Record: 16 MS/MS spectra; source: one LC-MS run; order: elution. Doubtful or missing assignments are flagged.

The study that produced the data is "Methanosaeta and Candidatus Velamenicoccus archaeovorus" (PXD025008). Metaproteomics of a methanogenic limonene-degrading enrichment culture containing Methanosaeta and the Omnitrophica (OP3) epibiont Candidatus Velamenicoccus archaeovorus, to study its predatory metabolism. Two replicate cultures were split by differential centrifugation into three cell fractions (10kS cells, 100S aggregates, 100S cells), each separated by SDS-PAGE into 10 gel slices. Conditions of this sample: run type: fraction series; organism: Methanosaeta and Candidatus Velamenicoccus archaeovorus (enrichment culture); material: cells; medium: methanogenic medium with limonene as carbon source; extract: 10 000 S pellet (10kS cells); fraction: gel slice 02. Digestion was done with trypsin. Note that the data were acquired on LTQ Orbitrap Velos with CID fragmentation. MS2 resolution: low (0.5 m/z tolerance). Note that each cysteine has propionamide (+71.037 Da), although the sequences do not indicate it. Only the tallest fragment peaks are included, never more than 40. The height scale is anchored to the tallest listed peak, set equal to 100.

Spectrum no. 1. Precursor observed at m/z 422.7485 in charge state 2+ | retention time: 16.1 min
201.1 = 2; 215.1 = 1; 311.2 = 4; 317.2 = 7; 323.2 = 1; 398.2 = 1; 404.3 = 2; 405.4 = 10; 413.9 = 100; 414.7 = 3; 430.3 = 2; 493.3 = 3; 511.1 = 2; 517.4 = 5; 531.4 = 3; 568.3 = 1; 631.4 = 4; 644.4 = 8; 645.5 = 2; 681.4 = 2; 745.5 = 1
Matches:
#1 QAQSLGIK	95%
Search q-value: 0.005
Fragment annotation:
201.1 = 2 "?"; 215.1 = 1 "?"; 311.2 = 4 "b3-NH3"; 317.2 = 7 "y3"; 323.2 = 1 "?"; 398.2 = 1 "?"; 404.3 = 2 "?"; 405.4 = 10 "?"; 413.9 = 100 "prec-H2O(2+)"; 414.7 = 3 "?"; 430.3 = 2 "?"; 493.3 = 3 "?"; 511.1 = 2 "?"; 517.4 = 5 "y5"; 531.4 = 3 "?"; 568.3 = 1 "?"; 631.4 = 4 "?"; 644.4 = 8 "?"; 645.5 = 2 "?"; 681.4 = 2 "?"; 745.5 = 1 "?"

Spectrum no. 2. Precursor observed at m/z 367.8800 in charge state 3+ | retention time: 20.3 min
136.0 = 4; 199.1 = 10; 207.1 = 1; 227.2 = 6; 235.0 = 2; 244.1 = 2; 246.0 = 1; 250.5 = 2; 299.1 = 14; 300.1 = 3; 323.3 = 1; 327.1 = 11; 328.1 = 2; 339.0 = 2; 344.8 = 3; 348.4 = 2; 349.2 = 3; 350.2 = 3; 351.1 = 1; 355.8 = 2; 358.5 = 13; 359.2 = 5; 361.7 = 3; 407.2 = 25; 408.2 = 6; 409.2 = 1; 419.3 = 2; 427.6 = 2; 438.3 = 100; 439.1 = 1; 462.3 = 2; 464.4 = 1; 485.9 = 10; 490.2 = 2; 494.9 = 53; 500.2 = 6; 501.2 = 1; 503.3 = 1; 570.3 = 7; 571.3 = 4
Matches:
#1 ILSQLKEDR	50%
#2 another sequence or form	50%
Fragment annotation:
136.0 = 4 "?"; 199.1 = 10 "a2"; 207.1 = 1 "?"; 227.2 = 6 "b2"; 235.0 = 2 "?"; 244.1 = 2 "?"; 246.0 = 1 "?"; 250.5 = 2 "?"; 299.1 = 14 "?"; 300.1 = 3 "?"; 323.3 = 1 "?"; 327.1 = 11 "?"; 328.1 = 2 "?"; 339.0 = 2 "?"; 344.8 = 3 "?"; 348.4 = 2 "?"; 349.2 = 3 "?"; 350.2 = 3 "?"; 351.1 = 1 "?"; 355.8 = 2 "?"; 358.5 = 13 "?"; 359.2 = 5 "?"; 361.7 = 3 "?"; 407.2 = 25 "b7(2+)"; 408.2 = 6 "?"; 409.2 = 1 "?"; 419.3 = 2 "?"; 427.6 = 2 "?"; 438.3 = 100 "y7(2+)"; 439.1 = 1 "?"; 462.3 = 2 "?"; 464.4 = 1 "?"; 485.9 = 10 "y8-H2O(2+)"; 490.2 = 2 "?"; 494.9 = 53 "y8(2+)"; 500.2 = 6 "?"; 501.2 = 1 "?"; 503.3 = 1 "?"; 570.3 = 7 "?"; 571.3 = 4 "?"

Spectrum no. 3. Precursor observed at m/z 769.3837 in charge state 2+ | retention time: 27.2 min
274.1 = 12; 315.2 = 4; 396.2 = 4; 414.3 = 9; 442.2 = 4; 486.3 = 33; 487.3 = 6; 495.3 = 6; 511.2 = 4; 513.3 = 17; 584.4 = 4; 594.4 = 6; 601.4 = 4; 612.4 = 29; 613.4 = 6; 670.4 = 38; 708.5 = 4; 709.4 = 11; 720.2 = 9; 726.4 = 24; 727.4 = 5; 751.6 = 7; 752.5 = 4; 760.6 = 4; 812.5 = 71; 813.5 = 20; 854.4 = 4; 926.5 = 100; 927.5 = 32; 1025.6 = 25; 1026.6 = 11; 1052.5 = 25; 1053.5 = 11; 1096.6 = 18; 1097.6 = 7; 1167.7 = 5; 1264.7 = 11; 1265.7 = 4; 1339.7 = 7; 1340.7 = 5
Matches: unknown

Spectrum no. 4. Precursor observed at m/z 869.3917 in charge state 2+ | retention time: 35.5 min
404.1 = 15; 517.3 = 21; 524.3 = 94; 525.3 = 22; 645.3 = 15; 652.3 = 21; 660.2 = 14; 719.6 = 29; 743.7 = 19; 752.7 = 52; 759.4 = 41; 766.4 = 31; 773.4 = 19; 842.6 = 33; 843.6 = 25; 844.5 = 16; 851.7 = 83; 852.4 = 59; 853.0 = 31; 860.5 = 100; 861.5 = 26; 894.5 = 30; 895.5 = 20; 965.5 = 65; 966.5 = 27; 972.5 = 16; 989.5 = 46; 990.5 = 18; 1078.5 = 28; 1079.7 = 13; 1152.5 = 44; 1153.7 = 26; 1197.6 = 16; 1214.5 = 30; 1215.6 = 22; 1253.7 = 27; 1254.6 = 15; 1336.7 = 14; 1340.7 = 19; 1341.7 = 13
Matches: no reliable match

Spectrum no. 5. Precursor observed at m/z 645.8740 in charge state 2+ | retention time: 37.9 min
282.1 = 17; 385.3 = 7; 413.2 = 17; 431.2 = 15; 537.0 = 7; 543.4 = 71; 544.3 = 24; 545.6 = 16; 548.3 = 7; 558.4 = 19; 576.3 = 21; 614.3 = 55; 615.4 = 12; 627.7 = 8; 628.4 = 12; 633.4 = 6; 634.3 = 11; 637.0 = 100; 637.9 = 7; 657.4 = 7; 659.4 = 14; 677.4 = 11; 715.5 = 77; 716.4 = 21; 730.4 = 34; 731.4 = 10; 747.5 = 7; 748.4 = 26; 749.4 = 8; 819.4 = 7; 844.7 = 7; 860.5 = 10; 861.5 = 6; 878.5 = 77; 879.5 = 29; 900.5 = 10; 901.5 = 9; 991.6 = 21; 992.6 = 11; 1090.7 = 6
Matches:
#1 VTVLYTAPTAVR	99%
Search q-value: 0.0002
Fragment annotation:
282.1 = 17 "b3-H2O"; 385.3 = 7 "a4"; 413.2 = 17 "b4"; 431.2 = 15 "?"; 537.0 = 7 "y10-H2O(2+)"; 543.4 = 71 "y5"; 544.3 = 24 "y5 M+1"; 545.6 = 16 "?"; 548.3 = 7 "a5"; 558.4 = 19 "b5-H2O"; 576.3 = 21 "b5"; 614.3 = 55 "y6"; 615.4 = 12 "y6 M+1"; 627.7 = 8 "?"; 628.4 = 12 "?"; 633.4 = 6 "?"; 634.3 = 11 "?"; 637.0 = 100 "prec-H2O(2+)"; 637.9 = 7 "?"; 657.4 = 7 "?"; 659.4 = 14 "b6-H2O"; 677.4 = 11 "b6"; 715.5 = 77 "y7"; 716.4 = 21 "y7 M+1"; 730.4 = 34 "b7-H2O"; 731.4 = 10 "b7-H2O M+1"; 747.5 = 7 "?"; 748.4 = 26 "b7"; 749.4 = 8 "b7 M+1"; 819.4 = 7 "?"; 844.7 = 7 "?"; 860.5 = 10 "y8-H2O"; 861.5 = 6 "?"; 878.5 = 77 "y8"; 879.5 = 29 "y8 M+1"; 900.5 = 10 "?"; 901.5 = 9 "?"; 991.6 = 21 "y9"; 992.6 = 11 "y9 M+1"; 1090.7 = 6 "y10"

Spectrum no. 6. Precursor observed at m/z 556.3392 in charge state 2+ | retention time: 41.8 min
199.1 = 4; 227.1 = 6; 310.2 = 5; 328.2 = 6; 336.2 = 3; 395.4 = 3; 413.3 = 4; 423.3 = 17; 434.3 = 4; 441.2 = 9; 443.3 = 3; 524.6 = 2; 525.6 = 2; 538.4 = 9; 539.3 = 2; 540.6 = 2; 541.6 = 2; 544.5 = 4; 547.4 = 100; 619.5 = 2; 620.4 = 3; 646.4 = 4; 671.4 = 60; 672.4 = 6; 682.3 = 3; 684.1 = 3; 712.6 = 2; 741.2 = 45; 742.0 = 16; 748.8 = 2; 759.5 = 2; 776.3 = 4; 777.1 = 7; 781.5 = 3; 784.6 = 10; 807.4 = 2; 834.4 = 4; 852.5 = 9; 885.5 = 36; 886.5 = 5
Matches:
#1 LLTLPAEVQK	80%
#2 another sequence or form	20%
Fragment annotation:
199.1 = 4 "a2"; 227.1 = 6 "b2"; 310.2 = 5 "b3-H2O"; 328.2 = 6 "b3"; 336.2 = 3 "y6(2+)"; 395.4 = 3 "?"; 413.3 = 4 "a4"; 423.3 = 17 "b4-H2O"; 434.3 = 4 "?"; 441.2 = 9 "b4"; 443.3 = 3 "y8(2+)"; 524.6 = 2 "?"; 525.6 = 2 "?"; 538.4 = 9 "b5"; 539.3 = 2 "b5 M+1"; 540.6 = 2 "?"; 541.6 = 2 "?"; 544.5 = 4 "?"; 547.4 = 100 "prec-H2O(2+)"; 619.5 = 2 "?"; 620.4 = 3 "?"; 646.4 = 4 "?"; 671.4 = 60 "y6"; 672.4 = 6 "y6 M+1"; 682.3 = 3 "?"; 684.1 = 3 "?"; 712.6 = 2 "?"; 741.2 = 45 "?"; 742.0 = 16 "?"; 748.8 = 2 "?"; 759.5 = 2 "?"; 776.3 = 4 "?"; 777.1 = 7 "?"; 781.5 = 3 "?"; 784.6 = 10 "y7"; 807.4 = 2 "?"; 834.4 = 4 "?"; 852.5 = 9 "?"; 885.5 = 36 "y8"; 886.5 = 5 "y8 M+1"

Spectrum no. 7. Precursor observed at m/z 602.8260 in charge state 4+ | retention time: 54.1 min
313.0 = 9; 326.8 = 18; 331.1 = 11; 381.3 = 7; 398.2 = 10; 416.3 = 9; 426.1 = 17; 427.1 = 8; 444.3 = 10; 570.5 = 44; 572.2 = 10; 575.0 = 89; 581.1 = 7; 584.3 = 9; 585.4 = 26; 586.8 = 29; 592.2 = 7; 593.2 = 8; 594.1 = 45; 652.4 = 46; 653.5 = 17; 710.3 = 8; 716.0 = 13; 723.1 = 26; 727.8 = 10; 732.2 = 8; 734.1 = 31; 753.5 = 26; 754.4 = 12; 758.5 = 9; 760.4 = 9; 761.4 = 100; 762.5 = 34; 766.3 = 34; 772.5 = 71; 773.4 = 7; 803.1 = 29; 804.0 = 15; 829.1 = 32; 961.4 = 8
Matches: not identified

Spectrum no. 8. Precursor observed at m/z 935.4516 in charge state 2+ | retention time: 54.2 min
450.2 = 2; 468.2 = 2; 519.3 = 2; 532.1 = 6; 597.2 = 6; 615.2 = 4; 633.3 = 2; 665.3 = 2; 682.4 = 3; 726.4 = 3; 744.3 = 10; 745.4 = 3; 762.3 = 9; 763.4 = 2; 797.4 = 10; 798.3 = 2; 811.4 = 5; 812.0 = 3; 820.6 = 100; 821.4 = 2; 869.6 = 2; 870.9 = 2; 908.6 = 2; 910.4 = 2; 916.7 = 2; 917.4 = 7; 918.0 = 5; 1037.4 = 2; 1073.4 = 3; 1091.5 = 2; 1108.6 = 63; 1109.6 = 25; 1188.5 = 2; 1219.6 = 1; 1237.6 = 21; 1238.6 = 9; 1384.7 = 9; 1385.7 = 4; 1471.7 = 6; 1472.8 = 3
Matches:
#1 ETPASFEPTIDYCVVK	99%
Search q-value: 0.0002
Fragment annotation:
450.2 = 2 "?"; 468.2 = 2 "b5-H2O"; 519.3 = 2 "y4"; 532.1 = 6 "?"; 597.2 = 6 "?"; 615.2 = 4 "b6-H2O"; 633.3 = 2 "b6"; 665.3 = 2 "y5-NH3"; 682.4 = 3 "y5"; 726.4 = 3 "?"; 744.3 = 10 "b7-H2O"; 745.4 = 3 "b7-H2O M+1"; 762.3 = 9 "b7"; 763.4 = 2 "b7 M+1"; 797.4 = 10 "y6"; 798.3 = 2 "y6 M+1"; 811.4 = 5 "y14-H2O(2+)"; 812.0 = 3 "?"; 820.6 = 100 "y14(2+)"; 821.4 = 2 "?"; 869.6 = 2 "?"; 870.9 = 2 "?"; 908.6 = 2 "?"; 910.4 = 2 "y7"; 916.7 = 2 "?"; 917.4 = 7 "?"; 918.0 = 5 "?"; 1037.4 = 2 "?"; 1073.4 = 3 "b10"; 1091.5 = 2 "y9-NH3"; 1108.6 = 63 "y9"; 1109.6 = 25 "y9 M+1"; 1188.5 = 2 "b11"; 1219.6 = 1 "y10-H2O"; 1237.6 = 21 "y10"; 1238.6 = 9 "y10 M+1"; 1384.7 = 9 "y11"; 1385.7 = 4 "y11 M+1"; 1471.7 = 6 "y12"; 1472.8 = 3 "y12 M+1"

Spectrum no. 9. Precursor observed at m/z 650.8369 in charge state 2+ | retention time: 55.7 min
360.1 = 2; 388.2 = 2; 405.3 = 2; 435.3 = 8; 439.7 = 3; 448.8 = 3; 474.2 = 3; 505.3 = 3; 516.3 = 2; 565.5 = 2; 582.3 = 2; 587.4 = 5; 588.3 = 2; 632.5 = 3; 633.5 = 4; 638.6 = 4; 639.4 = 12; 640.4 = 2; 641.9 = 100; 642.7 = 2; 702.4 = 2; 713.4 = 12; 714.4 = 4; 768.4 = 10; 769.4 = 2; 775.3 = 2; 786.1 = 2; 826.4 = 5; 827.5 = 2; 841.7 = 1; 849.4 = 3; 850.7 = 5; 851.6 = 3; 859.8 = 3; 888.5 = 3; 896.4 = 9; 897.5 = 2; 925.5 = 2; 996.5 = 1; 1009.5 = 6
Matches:
#1 QYIQEGFFLR	95%
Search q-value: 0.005
Fragment annotation:
360.1 = 2 "?"; 388.2 = 2 "b3-NH3"; 405.3 = 2 "b3"; 435.3 = 8 "y3"; 439.7 = 3 "?"; 448.8 = 3 "y7(2+)"; 474.2 = 3 "?"; 505.3 = 3 "?"; 516.3 = 2 "b4-NH3"; 565.5 = 2 "?"; 582.3 = 2 "y4"; 587.4 = 5 "?"; 588.3 = 2 "?"; 632.5 = 3 "?"; 633.5 = 4 "?"; 638.6 = 4 "?"; 639.4 = 12 "y5"; 640.4 = 2 "y5 M+1"; 641.9 = 100 "prec-H2O(2+)"; 642.7 = 2 "?"; 702.4 = 2 "?"; 713.4 = 12 "?"; 714.4 = 4 "?"; 768.4 = 10 "y6"; 769.4 = 2 "y6 M+1"; 775.3 = 2 "?"; 786.1 = 2 "?"; 826.4 = 5 "?"; 827.5 = 2 "?"; 841.7 = 1 "?"; 849.4 = 3 "b7-NH3"; 850.7 = 5 "?"; 851.6 = 3 "?"; 859.8 = 3 "?"; 888.5 = 3 "?"; 896.4 = 9 "y7"; 897.5 = 2 "y7 M+1"; 925.5 = 2 "?"; 996.5 = 1 "?"; 1009.5 = 6 "y8"

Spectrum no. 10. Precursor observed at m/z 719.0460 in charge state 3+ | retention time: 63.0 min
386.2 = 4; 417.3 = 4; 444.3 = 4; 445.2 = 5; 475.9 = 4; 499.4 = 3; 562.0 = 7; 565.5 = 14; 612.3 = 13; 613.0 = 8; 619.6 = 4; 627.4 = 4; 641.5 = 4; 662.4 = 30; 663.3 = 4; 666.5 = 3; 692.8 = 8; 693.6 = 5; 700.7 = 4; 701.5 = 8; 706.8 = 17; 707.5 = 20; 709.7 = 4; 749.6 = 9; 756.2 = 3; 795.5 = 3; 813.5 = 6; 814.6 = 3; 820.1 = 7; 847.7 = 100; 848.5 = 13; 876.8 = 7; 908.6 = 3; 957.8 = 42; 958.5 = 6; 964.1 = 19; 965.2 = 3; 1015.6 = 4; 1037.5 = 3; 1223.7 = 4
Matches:
#1 QLGYPVIFDATHSVQLPGGR	99%
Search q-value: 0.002
Fragment annotation:
386.2 = 4 "y4"; 417.3 = 4 "?"; 444.3 = 4 "b4-H2O"; 445.2 = 5 "b4-NH3"; 475.9 = 4 "y9(2+)"; 499.4 = 3 "y5"; 562.0 = 7 "y11(2+)"; 565.5 = 14 "y16(3+)"; 612.3 = 13 "?"; 613.0 = 8 "?"; 619.6 = 4 "?"; 627.4 = 4 "y6"; 641.5 = 4 "?"; 662.4 = 30 "?"; 663.3 = 4 "?"; 666.5 = 3 "?"; 692.8 = 8 "y13(2+)"; 693.6 = 5 "?"; 700.7 = 4 "?"; 701.5 = 8 "?"; 706.8 = 17 "b13-H2O(2+) or b13-NH3(2+)"; 707.5 = 20 "?"; 709.7 = 4 "?"; 749.6 = 9 "y14(2+)"; 756.2 = 3 "?"; 795.5 = 3 "y8-H2O"; 813.5 = 6 "y8"; 814.6 = 3 "y8 M+1"; 820.1 = 7 "?"; 847.7 = 100 "y16(2+)"; 848.5 = 13 "?"; 876.8 = 7 "?"; 908.6 = 3 "?"; 957.8 = 42 "y18(2+)"; 958.5 = 6 "?"; 964.1 = 19 "?"; 965.2 = 3 "?"; 1015.6 = 4 "b9-H2O"; 1037.5 = 3 "?"; 1223.7 = 4 "?"

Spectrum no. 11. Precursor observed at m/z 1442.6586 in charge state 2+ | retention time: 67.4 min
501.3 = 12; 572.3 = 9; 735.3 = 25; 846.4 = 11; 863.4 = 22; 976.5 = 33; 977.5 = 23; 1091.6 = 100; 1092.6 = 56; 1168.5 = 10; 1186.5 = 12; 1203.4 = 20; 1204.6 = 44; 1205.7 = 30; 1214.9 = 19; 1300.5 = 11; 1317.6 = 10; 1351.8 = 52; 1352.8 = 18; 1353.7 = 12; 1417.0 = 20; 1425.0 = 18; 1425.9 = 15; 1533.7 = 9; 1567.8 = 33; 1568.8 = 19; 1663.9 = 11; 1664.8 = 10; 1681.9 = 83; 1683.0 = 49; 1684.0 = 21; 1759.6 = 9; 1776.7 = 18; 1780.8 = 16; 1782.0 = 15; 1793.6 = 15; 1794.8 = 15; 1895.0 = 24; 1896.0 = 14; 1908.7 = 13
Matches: unidentified

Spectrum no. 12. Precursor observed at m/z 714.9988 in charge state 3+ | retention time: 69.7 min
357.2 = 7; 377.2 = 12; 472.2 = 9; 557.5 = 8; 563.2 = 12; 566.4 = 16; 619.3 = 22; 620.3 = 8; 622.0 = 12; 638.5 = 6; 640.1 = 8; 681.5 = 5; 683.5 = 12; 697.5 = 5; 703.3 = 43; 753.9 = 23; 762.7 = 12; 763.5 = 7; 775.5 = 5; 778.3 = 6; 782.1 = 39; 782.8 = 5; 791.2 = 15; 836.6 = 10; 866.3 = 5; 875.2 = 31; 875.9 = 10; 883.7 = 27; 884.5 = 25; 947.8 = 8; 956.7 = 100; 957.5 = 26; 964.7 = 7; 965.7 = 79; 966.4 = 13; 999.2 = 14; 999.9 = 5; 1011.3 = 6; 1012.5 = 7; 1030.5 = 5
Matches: unidentified

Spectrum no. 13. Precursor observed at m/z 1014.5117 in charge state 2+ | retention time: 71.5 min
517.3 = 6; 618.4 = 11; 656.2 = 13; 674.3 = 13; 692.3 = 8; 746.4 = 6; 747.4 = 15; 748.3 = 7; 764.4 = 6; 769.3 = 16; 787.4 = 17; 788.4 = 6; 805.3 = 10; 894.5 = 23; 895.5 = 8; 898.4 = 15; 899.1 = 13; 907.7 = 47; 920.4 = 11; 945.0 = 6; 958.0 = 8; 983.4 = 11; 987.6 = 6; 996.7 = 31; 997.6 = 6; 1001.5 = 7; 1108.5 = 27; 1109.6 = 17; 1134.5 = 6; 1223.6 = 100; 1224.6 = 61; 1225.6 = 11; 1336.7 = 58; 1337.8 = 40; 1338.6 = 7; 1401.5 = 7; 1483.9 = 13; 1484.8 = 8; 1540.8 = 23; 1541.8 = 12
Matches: no reliable match

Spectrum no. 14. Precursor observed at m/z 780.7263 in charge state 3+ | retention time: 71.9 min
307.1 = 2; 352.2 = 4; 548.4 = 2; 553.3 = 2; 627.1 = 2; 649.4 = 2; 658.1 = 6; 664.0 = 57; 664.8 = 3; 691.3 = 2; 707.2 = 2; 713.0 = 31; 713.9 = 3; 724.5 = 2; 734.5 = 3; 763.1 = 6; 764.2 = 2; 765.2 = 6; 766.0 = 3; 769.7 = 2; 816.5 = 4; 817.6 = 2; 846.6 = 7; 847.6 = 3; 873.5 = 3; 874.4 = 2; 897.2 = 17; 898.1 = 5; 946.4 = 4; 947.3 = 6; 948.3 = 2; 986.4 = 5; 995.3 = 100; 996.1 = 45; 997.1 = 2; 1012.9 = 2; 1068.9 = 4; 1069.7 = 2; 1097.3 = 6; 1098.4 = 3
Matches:
#1 FGFPVTYFEEHLGPGTTALTR	99%
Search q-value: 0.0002
Fragment annotation:
307.1 = 2 "?"; 352.2 = 4 "b3"; 548.4 = 2 "?"; 553.3 = 2 "?"; 627.1 = 2 "y12(2+)"; 649.4 = 2 "b6"; 658.1 = 6 "?"; 664.0 = 57 "y18(3+)"; 664.8 = 3 "?"; 691.3 = 2 "?"; 707.2 = 2 "?"; 713.0 = 31 "y19(3+)"; 713.9 = 3 "?"; 724.5 = 2 "?"; 734.5 = 3 "b12(2+)"; 763.1 = 6 "b13(2+)"; 764.2 = 2 "?"; 765.2 = 6 "y14(2+)"; 766.0 = 3 "?"; 769.7 = 2 "?"; 816.5 = 4 "y8"; 817.6 = 2 "y8 M+1"; 846.6 = 7 "y15(2+)"; 847.6 = 3 "?"; 873.5 = 3 "y9"; 874.4 = 2 "y9 M+1"; 897.2 = 17 "y16(2+)"; 898.1 = 5 "?"; 946.4 = 4 "y17(2+)"; 947.3 = 6 "?"; 948.3 = 2 "?"; 986.4 = 5 "?"; 995.3 = 100 "y18(2+)"; 996.1 = 45 "?"; 997.1 = 2 "?"; 1012.9 = 2 "?"; 1068.9 = 4 "?"; 1069.7 = 2 "?"; 1097.3 = 6 "y20(2+)"; 1098.4 = 3 "?"

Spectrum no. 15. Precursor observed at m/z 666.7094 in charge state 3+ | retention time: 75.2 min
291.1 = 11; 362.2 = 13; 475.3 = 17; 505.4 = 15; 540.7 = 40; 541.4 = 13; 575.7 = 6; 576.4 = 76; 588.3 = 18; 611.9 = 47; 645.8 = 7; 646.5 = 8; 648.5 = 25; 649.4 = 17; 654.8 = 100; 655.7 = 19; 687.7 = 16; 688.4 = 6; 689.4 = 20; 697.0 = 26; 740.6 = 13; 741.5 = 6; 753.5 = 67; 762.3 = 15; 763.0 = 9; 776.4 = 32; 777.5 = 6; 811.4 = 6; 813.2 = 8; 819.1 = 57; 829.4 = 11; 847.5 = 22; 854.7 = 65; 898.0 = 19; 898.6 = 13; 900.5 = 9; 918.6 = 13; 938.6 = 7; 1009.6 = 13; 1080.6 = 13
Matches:
#1 TPLGLLDIDAAAASTLLASGK	99%
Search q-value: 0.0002
Fragment annotation:
291.1 = 11 "y3"; 362.2 = 13 "y4"; 475.3 = 17 "y5"; 505.4 = 15 "b10(2+)"; 540.7 = 40 "b11(2+)"; 541.4 = 13 "?"; 575.7 = 6 "?"; 576.4 = 76 "b12(2+)"; 588.3 = 18 "y6"; 611.9 = 47 "b13(2+)"; 645.8 = 7 "?"; 646.5 = 8 "b14-H2O(2+)"; 648.5 = 25 "?"; 649.4 = 17 "?"; 654.8 = 100 "?"; 655.7 = 19 "?"; 687.7 = 16 "?"; 688.4 = 6 "?"; 689.4 = 20 "y7"; 697.0 = 26 "b15-H2O(2+)"; 740.6 = 13 "?"; 741.5 = 6 "?"; 753.5 = 67 "b16-H2O(2+)"; 762.3 = 15 "b16(2+)"; 763.0 = 9 "?"; 776.4 = 32 "y8"; 777.5 = 6 "y8 M+1"; 811.4 = 6 "?"; 813.2 = 8 "?"; 819.1 = 57 "b17(2+)"; 829.4 = 11 "y9-H2O"; 847.5 = 22 "y9"; 854.7 = 65 "b18(2+)"; 898.0 = 19 "b19(2+)"; 898.6 = 13 "?"; 900.5 = 9 "y19(2+)"; 918.6 = 13 "y10"; 938.6 = 7 "b9"; 1009.6 = 13 "b10"; 1080.6 = 13 "b11"

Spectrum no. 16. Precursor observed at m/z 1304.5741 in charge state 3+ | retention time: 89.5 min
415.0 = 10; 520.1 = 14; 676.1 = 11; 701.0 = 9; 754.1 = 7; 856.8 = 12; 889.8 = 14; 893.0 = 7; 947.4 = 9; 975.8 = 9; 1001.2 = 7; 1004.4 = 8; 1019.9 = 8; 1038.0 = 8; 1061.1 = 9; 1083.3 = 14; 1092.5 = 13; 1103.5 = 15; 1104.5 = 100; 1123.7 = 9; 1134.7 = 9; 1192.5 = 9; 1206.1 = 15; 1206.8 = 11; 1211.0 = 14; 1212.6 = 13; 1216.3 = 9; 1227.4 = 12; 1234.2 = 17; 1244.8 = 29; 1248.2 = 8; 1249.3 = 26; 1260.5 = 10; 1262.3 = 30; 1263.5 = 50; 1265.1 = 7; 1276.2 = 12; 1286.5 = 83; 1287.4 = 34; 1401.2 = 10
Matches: unidentified